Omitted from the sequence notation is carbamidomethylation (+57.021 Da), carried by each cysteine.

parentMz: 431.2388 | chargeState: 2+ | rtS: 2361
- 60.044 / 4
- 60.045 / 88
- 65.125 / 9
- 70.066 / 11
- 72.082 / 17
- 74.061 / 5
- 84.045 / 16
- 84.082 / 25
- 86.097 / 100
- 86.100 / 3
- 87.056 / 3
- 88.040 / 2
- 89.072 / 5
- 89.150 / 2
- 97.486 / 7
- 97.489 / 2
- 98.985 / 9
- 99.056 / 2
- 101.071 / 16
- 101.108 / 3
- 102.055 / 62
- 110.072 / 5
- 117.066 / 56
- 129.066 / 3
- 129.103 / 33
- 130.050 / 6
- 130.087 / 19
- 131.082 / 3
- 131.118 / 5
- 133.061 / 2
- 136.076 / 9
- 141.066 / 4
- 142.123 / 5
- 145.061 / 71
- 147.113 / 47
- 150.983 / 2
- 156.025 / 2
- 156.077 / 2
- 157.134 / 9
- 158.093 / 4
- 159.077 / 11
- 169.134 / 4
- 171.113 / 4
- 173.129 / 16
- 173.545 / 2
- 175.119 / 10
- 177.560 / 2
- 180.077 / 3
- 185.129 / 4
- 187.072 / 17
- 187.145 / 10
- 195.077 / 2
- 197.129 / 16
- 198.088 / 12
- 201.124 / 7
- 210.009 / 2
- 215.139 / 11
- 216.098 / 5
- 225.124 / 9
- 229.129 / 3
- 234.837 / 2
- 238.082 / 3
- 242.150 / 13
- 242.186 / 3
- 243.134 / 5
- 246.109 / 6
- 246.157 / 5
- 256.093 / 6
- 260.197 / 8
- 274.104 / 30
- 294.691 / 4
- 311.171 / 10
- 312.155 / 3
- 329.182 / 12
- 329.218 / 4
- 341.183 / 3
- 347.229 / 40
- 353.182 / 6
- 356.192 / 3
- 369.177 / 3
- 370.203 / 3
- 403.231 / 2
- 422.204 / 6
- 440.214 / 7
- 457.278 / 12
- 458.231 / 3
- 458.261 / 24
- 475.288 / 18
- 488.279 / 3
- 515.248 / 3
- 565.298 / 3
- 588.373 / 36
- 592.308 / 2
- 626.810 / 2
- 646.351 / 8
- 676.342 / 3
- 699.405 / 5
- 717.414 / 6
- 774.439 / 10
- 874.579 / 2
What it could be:
1. SGEIQSLK (very high, 99%)
PTMs: none
Molecular formula: C36H64N10O14
Mass error: +3.1 ppm
Backbone bonds with an ion: 7 of 7
Measured neutral mass: 860.463 Da
Stretches of unproven order: none
Fragment assignments: {"imm(L/I)": 86.097, "b_2": 145.061, "imm(E)": 102.055, "a_2": 117.066, "y_1": 147.113, "y_3": 347.229, "y_5": 588.373, "y_1-H2O": 129.103, "b_3": 274.104, "imm(K-NH3)": 84.082, "y_4-NH3": 458.261, "y_1-NH3": 130.087, "y_4": 475.288, "int(GE)": 187.072, "imm(Q)": 101.071, "int(SL-CO)": 173.129, "imm(E-H2O)": 84.045, "int(IQ)": 242.150, "int(QS-H2O)": 198.088, "y_4-H2O": 457.278, "int(IQS)": 329.182, "int(EI-CO)": 215.139, "int(GE-CO)": 159.077, "int(IQS-H2O)": 311.171, "y_7": 774.439, "int(EI-H2O)": 225.124, "y_2": 260.197, "int(SL)": 201.124, "y_6": 717.414, "b_3-H2O": 256.093, "a_3": 246.109, "int(EI)": 243.134, "int(QS)": 216.098, "y_6-H2O": 699.405, "a_1": 60.044, "y_5^2": 294.691, "y_3-H2O": 329.218, "b_4-H2O": 369.177, "b_5": 515.248, "imm(K)": 101.108, "y_2-H2O": 242.186}

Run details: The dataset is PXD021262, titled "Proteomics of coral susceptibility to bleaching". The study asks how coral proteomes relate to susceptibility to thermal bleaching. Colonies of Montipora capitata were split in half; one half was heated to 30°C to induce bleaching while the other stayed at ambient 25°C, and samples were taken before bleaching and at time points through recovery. Conditions of this sample: organism: Montipora capitata; material: coral tissue and skeletal matrix. Proteins were cut into peptides with trypsin. Spectra were acquired by HCD fragmentation; the instrument was Q Exactive.